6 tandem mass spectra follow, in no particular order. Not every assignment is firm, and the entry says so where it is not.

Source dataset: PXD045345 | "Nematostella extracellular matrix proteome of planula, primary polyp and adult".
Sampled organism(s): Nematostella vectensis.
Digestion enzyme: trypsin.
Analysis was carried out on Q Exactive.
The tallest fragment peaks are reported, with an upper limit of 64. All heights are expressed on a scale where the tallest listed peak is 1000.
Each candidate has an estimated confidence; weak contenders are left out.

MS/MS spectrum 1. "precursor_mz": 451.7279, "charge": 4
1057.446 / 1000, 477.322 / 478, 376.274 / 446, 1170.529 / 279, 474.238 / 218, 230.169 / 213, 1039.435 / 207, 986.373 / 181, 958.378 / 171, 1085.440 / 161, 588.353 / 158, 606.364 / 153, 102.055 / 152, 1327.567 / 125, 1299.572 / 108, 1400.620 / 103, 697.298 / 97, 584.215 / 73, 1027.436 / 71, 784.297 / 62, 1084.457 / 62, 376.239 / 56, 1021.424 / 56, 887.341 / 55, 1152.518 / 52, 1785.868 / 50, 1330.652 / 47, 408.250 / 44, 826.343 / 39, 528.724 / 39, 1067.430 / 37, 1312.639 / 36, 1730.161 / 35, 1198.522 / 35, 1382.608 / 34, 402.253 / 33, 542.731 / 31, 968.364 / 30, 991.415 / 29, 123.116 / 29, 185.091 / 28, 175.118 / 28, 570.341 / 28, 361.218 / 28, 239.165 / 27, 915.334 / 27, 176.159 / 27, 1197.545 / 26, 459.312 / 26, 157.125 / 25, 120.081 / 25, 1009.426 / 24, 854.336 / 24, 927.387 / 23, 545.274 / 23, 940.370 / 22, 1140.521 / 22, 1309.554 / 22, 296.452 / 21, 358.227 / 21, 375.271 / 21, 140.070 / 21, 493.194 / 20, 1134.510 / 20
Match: no reliable match
Precursor neutral mass: 1802.882 Da

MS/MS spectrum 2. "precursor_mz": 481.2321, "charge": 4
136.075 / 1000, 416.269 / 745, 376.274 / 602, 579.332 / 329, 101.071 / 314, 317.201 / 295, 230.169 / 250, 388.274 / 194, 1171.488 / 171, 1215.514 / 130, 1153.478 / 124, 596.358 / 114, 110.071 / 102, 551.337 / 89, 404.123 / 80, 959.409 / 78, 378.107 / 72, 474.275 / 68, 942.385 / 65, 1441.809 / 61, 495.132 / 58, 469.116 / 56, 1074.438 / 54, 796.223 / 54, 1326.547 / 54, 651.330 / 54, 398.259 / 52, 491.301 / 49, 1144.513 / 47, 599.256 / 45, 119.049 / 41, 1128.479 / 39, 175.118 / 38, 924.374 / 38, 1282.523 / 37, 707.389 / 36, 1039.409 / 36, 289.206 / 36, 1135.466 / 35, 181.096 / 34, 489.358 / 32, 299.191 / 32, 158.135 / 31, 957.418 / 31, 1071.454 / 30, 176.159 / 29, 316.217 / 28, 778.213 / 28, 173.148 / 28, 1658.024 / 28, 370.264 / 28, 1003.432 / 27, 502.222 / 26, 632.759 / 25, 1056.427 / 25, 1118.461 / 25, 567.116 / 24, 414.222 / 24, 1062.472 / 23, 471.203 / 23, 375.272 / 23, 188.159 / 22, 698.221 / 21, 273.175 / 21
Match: (+229.16)-SVYQPDNTVC(+57.02)DK(+229.16) with a calcium ion in place of two protons (+37.947 Da) (unlocalised)
Probability correct: 0.90
Could also be: none in contention
Species: Nematostella vectensis | Precursor neutral mass: 1920.899 Da
Interpreted peaks:
136.075 / 1000 immonium Y, 416.269 / 745 b2, 376.274 / 602 y1, 579.332 / 329 b3, 101.071 / 314 immonium Q, 317.201 / 295 b1, 230.169 / 250 intact tag, 388.274 / 194 a2, 1171.488 / 171 ?, 1215.514 / 130 y8, 1153.478 / 124 ?, 596.358 / 114 ?, 110.071 / 102 ?, 551.337 / 89 a3, 404.123 / 80 ?, 959.409 / 78 ?, 378.107 / 72 ?, 474.275 / 68 y2-NH3, 942.385 / 65 ?, 1441.809 / 61 ?, 495.132 / 58 ?, 469.116 / 56 ?, 1074.438 / 54 ?, 796.223 / 54 ?, 1326.547 / 54 y9-NH3, 651.330 / 54 y3, 398.259 / 52 b2-H2O, 491.301 / 49 y2, 1144.513 / 47 ?, 599.256 / 45 y8-H2O++, 119.049 / 41 ?, 1128.479 / 39 ?, 175.118 / 38 ?, 924.374 / 38 ?, 1282.523 / 37 ?, 707.389 / 36 b4, 1039.409 / 36 ?, 289.206 / 36 a1, 1135.466 / 35 ?, 181.096 / 34 ?, 489.358 / 32 ?, 299.191 / 32 ?, 158.135 / 31 ?, 957.418 / 31 b6, 1071.454 / 30 b7, 176.159 / 29 ?, 316.217 / 28 ?, 778.213 / 28 ?, 173.148 / 28 ?, 1658.024 / 28 ?, 370.264 / 28 ?, 1003.432 / 27 ?, 502.222 / 26 ?, 632.759 / 25 ?, 1056.427 / 25 ?, 1118.461 / 25 y7, 567.116 / 24 ?, 414.222 / 24 ?, 1062.472 / 23 ?, 471.203 / 23 ?, 375.272 / 23 ?, 188.159 / 22 ?, 698.221 / 21 ?, 273.175 / 21 ?

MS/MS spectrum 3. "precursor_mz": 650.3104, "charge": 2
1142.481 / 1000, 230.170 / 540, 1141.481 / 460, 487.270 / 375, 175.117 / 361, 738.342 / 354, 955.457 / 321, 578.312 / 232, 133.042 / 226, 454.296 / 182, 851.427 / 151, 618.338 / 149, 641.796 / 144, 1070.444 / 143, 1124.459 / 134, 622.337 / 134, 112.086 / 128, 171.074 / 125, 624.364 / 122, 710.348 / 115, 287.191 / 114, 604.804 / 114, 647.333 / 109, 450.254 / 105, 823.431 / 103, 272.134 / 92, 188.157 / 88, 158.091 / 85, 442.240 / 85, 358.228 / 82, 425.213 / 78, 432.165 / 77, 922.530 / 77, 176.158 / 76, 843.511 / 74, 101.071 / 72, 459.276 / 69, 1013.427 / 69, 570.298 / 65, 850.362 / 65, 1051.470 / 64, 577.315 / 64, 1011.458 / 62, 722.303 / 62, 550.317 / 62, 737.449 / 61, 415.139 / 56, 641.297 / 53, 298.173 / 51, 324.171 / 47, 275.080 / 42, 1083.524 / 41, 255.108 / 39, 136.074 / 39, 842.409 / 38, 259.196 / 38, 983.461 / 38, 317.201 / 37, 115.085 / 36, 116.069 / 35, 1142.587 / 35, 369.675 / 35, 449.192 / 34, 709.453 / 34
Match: (+229.16)-GYQC(+57.02)IC(+57.02)NR
Probability correct: 0.99
Could also be: none in contention
PTMs: a TMT 6/10/11-plex tag on the N-terminus, carbamidomethylation on C4 and carbamidomethylation on C6 | Explained intensity: 41% | Cleavages seen: 7 of 7 | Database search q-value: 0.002 | Species: Nematostella vectensis | Precursor neutral mass: 1298.606 Da
Interpreted peaks:
1142.481 / 1000 ?, 230.170 / 540 intact tag, 1141.481 / 460 ?, 487.270 / 375 ?, 175.117 / 361 y1, 738.342 / 354 b4, 955.457 / 321 ?, 578.312 / 232 b3, 133.042 / 226 immonium C(cam), 454.296 / 182 ?, 851.427 / 151 b5, 618.338 / 149 ?, 641.796 / 144 parent-NH3++, 1070.444 / 143 ?, 1124.459 / 134 ?, 622.337 / 134 ?, 112.086 / 128 immonium R-NH3, 171.074 / 125 ?, 624.364 / 122 ?, 710.348 / 115 a4, 287.191 / 114 b1, 604.804 / 114 ?, 647.333 / 109 ?, 450.254 / 105 b2, 823.431 / 103 a5, 272.134 / 92 y2-NH3, 188.157 / 88 ?, 158.091 / 85 y1-NH3, 442.240 / 85 ?, 358.228 / 82 ?, 425.213 / 78 ?, 432.165 / 77 y3-NH3, 922.530 / 77 ?, 176.158 / 76 ?, 843.511 / 74 ?, 101.071 / 72 immonium Q, 459.276 / 69 ?, 1013.427 / 69 y7, 570.298 / 65 ?, 850.362 / 65 y6, 1051.470 / 64 ?, 577.315 / 64 ?, 1011.458 / 62 b6, 722.303 / 62 y5, 550.317 / 62 a3, 737.449 / 61 ?, 415.139 / 56 ?, 641.297 / 53 ?, 298.173 / 51 ?, 324.171 / 47 ?, 275.080 / 42 ?, 1083.524 / 41 ?, 255.108 / 39 ?, 136.074 / 39 immonium Y, 842.409 / 38 ?, 259.196 / 38 a1, 983.461 / 38 a6, 317.201 / 37 ?, 115.085 / 36 ?, 116.069 / 35 ?, 1142.587 / 35 ?, 369.675 / 35 ?, 449.192 / 34 y3, 709.453 / 34 ?

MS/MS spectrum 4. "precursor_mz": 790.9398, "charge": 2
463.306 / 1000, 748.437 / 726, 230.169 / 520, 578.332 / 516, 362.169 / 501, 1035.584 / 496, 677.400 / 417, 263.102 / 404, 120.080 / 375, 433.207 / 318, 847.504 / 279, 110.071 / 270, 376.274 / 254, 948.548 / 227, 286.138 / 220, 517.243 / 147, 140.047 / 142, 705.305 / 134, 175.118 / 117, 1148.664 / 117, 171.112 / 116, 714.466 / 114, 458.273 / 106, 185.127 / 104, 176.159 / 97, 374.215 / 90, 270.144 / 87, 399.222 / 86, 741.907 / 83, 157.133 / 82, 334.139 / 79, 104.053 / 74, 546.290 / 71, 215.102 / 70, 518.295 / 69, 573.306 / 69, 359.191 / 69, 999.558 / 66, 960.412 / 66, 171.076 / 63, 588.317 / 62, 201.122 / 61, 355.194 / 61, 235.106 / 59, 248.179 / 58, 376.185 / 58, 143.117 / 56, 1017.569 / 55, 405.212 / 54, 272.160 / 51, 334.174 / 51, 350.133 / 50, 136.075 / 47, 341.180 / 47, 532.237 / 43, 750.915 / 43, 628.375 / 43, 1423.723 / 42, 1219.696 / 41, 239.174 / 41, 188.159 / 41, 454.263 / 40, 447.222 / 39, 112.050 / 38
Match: FDVAISTVAVDSK(+229.16)
Probability correct: 0.99
Could also be: none in contention
PTMs: a TMT 6/10/11-plex tag on K13 | Explained intensity: 74% | Cleavages seen: 11 of 12 | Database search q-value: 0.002 | Species: Nematostella vectensis | Precursor neutral mass: 1579.865 Da
Interpreted peaks:
463.306 / 1000 y2, 748.437 / 726 y5, 230.169 / 520 intact tag, 578.332 / 516 y3, 362.169 / 501 b3, 1035.584 / 496 y8, 677.400 / 417 y4, 263.102 / 404 b2, 120.080 / 375 immonium F, 433.207 / 318 b4, 847.504 / 279 y6, 110.071 / 270 ?, 376.274 / 254 y1, 948.548 / 227 y7, 286.138 / 220 internal-DVA, 517.243 / 147 ?, 140.047 / 142 ?, 705.305 / 134 ?, 175.118 / 117 ?, 1148.664 / 117 y9, 171.112 / 116 internal-VA, 714.466 / 114 ?, 458.273 / 106 ?, 185.127 / 104 internal-AI, 176.159 / 97 ?, 374.215 / 90 ?, 270.144 / 87 ?, 399.222 / 86 internal-DVAI, 741.907 / 83 ?, 157.133 / 82 internal-AI-CO, 334.139 / 79 ?, 104.053 / 74 ?, 546.290 / 71 b5, 215.102 / 70 internal-DV, 518.295 / 69 y8++, 573.306 / 69 ?, 359.191 / 69 internal-STVA, 999.558 / 66 ?, 960.412 / 66 ?, 171.076 / 63 ?, 588.317 / 62 ?, 201.122 / 61 internal-IS, 355.194 / 61 ?, 235.106 / 59 a2, 248.179 / 58 ?, 376.185 / 58 ?, 143.117 / 56 internal-VA-CO, 1017.569 / 55 y8-H2O, 405.212 / 54 a4, 272.160 / 51 internal-AIS, 334.174 / 51 a3, 350.133 / 50 ?, 136.075 / 47 ?, 341.180 / 47 ?, 532.237 / 43 ?, 750.915 / 43 ?, 628.375 / 43 ?, 1423.723 / 42 ?, 1219.696 / 41 y10, 239.174 / 41 ?, 188.159 / 41 ?, 454.263 / 40 ?, 447.222 / 39 ?, 112.050 / 38 ?

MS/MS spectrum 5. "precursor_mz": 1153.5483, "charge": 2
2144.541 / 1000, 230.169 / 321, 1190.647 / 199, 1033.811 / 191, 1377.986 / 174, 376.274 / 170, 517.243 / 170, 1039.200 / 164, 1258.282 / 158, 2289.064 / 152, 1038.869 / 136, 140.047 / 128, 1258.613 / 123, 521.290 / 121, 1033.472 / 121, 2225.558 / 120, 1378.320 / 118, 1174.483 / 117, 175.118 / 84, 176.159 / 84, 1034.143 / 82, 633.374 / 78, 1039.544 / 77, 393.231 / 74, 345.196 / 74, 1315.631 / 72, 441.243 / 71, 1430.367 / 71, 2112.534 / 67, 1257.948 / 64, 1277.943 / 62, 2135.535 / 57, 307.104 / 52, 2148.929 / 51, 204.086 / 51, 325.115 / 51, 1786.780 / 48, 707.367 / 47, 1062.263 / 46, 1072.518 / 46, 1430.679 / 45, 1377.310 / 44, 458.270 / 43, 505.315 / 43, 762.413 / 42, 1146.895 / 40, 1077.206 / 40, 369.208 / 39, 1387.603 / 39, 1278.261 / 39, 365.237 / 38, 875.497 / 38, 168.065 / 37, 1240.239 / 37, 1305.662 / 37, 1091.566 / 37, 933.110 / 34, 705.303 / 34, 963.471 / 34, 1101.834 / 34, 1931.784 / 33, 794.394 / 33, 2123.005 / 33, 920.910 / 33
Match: (+229.16)-YQWSC(+57.02)MESELEQEK(+229.16) picked at isotope +1
Probability correct: 0.90
Could also be: none in contention
PTMs: a TMT 6/10/11-plex tag on the N-terminus, carbamidomethylation on C5 and a TMT 6/10/11-plex tag on K14 | Explained intensity: 17% | Cleavages seen: 10 of 13 | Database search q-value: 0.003 | Species: Nematostella vectensis | Precursor neutral mass: 2305.082 Da (M+1 peak)
Interpreted peaks:
2144.541 / 1000 ?, 230.169 / 321 intact tag, 1190.647 / 199 ?, 1033.811 / 191 ?, 1377.986 / 174 ?, 376.274 / 170 y1, 517.243 / 170 ?, 1039.200 / 164 ?, 1258.282 / 158 ?, 2289.064 / 152 ?, 1038.869 / 136 ?, 140.047 / 128 ?, 1258.613 / 123 ?, 521.290 / 121 b2, 1033.472 / 121 ?, 2225.558 / 120 ?, 1378.320 / 118 ?, 1174.483 / 117 ?, 175.118 / 84 ?, 176.159 / 84 ?, 1034.143 / 82 ?, 633.374 / 78 y3, 1039.544 / 77 ?, 393.231 / 74 b1, 345.196 / 74 ?, 1315.631 / 72 ?, 441.243 / 71 ?, 1430.367 / 71 ?, 2112.534 / 67 ?, 1257.948 / 64 ?, 1277.943 / 62 ?, 2135.535 / 57 ?, 307.104 / 52 ?, 2148.929 / 51 ?, 204.086 / 51 ?, 325.115 / 51 ?, 1786.780 / 48 ?, 707.367 / 47 b3, 1062.263 / 46 ?, 1072.518 / 46 ?, 1430.679 / 45 ?, 1377.310 / 44 ?, 458.270 / 43 ?, 505.315 / 43 y2, 762.413 / 42 y4, 1146.895 / 40 ?, 1077.206 / 40 ?, 369.208 / 39 ?, 1387.603 / 39 ?, 1278.261 / 39 ?, 365.237 / 38 a1, 875.497 / 38 y5, 168.065 / 37 ?, 1240.239 / 37 ?, 1305.662 / 37 ?, 1091.566 / 37 y7, 933.110 / 34 ?, 705.303 / 34 ?, 963.471 / 34 ?, 1101.834 / 34 ?, 1931.784 / 33 ?, 794.394 / 33 b4, 2123.005 / 33 ?, 920.910 / 33 ?

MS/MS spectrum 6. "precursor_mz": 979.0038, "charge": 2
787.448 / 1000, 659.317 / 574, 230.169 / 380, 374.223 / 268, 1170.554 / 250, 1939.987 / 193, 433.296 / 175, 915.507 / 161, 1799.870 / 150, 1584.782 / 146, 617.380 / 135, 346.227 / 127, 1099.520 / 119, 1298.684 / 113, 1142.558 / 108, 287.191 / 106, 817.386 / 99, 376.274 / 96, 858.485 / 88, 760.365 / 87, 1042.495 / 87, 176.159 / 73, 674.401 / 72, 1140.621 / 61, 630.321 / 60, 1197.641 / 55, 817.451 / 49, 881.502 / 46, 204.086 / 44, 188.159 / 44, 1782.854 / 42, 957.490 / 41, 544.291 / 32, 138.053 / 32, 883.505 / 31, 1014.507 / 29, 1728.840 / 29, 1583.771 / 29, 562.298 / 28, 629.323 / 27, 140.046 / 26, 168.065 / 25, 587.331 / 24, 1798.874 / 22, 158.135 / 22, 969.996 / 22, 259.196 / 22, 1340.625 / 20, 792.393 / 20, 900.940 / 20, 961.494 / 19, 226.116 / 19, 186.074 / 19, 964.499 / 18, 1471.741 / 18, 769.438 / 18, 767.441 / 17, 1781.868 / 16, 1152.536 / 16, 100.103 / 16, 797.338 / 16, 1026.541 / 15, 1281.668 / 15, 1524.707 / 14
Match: (+229.16)-GSP(+15.99)GDTGPQGAP(+15.99)GP(+15.99)AGK(+229.16)
Probability correct: 0.75
Could also be: none in contention
Precursor neutral mass: 1955.993 Da
Interpreted peaks:
787.448 / 1000 y6, 659.317 / 574 b5, 230.169 / 380 intact tag, 374.223 / 268 b2, 1170.554 / 250 b11, 1939.987 / 193 ?, 433.296 / 175 y2, 915.507 / 161 y8, 1799.870 / 150 ?, 1584.782 / 146 ?, 617.380 / 135 y4, 346.227 / 127 a2, 1099.520 / 119 b10, 1298.684 / 113 y12, 1142.558 / 108 a11, 287.191 / 106 b1, 817.386 / 99 b7, 376.274 / 96 y1, 858.485 / 88 y7, 760.365 / 87 b6, 1042.495 / 87 b9, 176.159 / 73 ?, 674.401 / 72 y5, 1140.621 / 61 y10, 630.321 / 60 ?, 1197.641 / 55 y11, 817.451 / 49 ?, 881.502 / 46 ?, 204.086 / 44 ?, 188.159 / 44 ?, 1782.854 / 42 ?, 957.490 / 41 ?, 544.291 / 32 b4, 138.053 / 32 ?, 883.505 / 31 ?, 1014.507 / 29 a9, 1728.840 / 29 ?, 1583.771 / 29 y15, 562.298 / 28 y10-NH3++, 629.323 / 27 ?, 140.046 / 26 ?, 168.065 / 25 ?, 587.331 / 24 ?, 1798.874 / 22 ?, 158.135 / 22 ?, 969.996 / 22 parent-H2O++, 259.196 / 22 a1, 1340.625 / 20 b13, 792.393 / 20 y15++, 900.940 / 20 ?, 961.494 / 19 ?, 226.116 / 19 internal-PQ, 186.074 / 19 ?, 964.499 / 18 ?, 1471.741 / 18 ?, 769.438 / 18 ?, 767.441 / 17 ?, 1781.868 / 16 ?, 1152.536 / 16 b11-H2O, 100.103 / 16 ?, 797.338 / 16 ?, 1026.541 / 15 y9-NH3, 1281.668 / 15 y12-NH3, 1524.707 / 14 b15